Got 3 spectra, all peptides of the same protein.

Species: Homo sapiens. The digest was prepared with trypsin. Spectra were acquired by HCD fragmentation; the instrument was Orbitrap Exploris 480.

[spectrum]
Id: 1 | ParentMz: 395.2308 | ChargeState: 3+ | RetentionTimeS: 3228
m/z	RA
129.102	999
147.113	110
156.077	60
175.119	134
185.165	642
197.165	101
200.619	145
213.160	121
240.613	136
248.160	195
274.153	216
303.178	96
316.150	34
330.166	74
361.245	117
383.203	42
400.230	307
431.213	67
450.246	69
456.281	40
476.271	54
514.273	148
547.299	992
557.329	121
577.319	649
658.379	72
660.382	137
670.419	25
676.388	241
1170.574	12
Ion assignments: 175.119 -> y(1)+ +R; 303.178 -> y(3)+ +GA; 400.230 -> y(4)+ +P; 200.619 -> y(4)++; 514.273 -> y(5)+ +N; 456.281 -> b(4)+; 557.329 -> b(5)+ +T; 670.419 -> b(6)+ +I; 383.203 -> y(4)-NH3+
Sequence: KLVN(+0.98)TINPGAR - 95%

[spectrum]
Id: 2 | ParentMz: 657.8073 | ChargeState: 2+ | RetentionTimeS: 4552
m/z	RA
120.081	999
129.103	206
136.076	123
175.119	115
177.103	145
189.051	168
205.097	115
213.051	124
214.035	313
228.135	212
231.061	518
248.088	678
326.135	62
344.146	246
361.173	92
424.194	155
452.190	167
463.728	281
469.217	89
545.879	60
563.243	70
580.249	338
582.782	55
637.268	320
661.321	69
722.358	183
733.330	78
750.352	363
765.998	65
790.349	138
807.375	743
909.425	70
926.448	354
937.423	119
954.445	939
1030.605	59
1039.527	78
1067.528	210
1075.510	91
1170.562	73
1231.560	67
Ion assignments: 248.088 -> y(2)+ +ND; 361.173 -> y(3)+ +L; 452.190 -> b(4)+; 580.249 -> b(5)+ +Q; 637.268 -> b(6)+ +G; 750.352 -> b(7)+ +I; 807.375 -> b(8)+ +G; 954.445 -> b(9)+ +F; 1067.528 -> b(10)+ +L; 231.061 -> y(2)-NH3+; 344.146 -> y(3)-NH3+; 661.321 -> y(6)-NH3+; 733.330 -> b(7)-NH3+; 790.349 -> b(8)-NH3+; 937.423 -> b(9)-NH3+; 469.217 -> b(9)-NH3++; 424.194 -> a(4)+; 722.358 -> a(7)+; 926.448 -> a(9)+; 1039.527 -> a(10)+; 177.103 -> internal-GF-CO; 205.097 -> internal-GF; 228.135 -> internal-LN; 120.081 -> immonium F
Sequence: ANEHQGIGFLND - 99%

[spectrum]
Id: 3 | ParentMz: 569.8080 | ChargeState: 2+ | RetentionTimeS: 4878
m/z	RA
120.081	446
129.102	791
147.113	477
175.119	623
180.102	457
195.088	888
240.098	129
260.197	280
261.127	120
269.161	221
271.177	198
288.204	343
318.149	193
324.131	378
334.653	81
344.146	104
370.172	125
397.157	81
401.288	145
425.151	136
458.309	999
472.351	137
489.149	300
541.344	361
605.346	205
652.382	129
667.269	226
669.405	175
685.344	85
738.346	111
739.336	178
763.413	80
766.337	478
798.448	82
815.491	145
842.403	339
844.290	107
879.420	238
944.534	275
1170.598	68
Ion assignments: 147.113 -> y(1)+ +K; 260.197 -> y(2)+ +I; 472.351 -> y(4)+ +VI; 815.491 -> y(7)+ +VED; 944.534 -> y(8)+ +E; 195.088 -> b(2)+ +GH; 324.131 -> b(3)+ +E; 667.269 -> b(6)+ +VED; 766.337 -> b(7)+ +V; 879.420 -> b(8)+ +I; 129.102 -> y(1)-H2O+; 738.346 -> a(7)+; 344.146 -> internal-VED
Sequence: GHEVEDVIIK - 99%

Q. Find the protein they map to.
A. Regulator of nonsense transcripts 1 (UPF1, Q92900).

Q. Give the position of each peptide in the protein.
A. GHEVEDVIIK (458-467), ANEHQGIGFLND (855-866), KLVNTINPGAR (929-939).

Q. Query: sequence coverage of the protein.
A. Coverage by residue: 33 of 1129 (3%).